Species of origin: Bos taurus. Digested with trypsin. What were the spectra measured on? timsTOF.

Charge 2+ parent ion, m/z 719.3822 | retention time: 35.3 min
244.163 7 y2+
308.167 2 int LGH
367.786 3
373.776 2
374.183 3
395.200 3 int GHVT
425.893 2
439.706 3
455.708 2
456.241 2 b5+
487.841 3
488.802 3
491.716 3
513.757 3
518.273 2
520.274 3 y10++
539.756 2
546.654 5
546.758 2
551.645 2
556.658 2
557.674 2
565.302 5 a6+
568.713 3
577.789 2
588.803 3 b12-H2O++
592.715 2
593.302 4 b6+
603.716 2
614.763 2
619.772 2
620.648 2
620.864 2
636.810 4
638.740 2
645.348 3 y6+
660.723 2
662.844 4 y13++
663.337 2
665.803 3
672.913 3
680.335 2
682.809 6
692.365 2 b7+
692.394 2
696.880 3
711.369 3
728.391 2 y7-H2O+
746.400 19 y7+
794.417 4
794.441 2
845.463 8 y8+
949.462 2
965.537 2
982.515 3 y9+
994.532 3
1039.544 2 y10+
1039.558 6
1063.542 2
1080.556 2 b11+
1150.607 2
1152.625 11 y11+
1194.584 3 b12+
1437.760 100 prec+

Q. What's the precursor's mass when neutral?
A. 1436.750 Da, i.e. (m/z − 1.00728) × 2.

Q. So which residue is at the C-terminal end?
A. K (lysine).

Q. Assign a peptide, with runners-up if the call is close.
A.
#1 IGDLGHVTSISNPK (confidence 99%)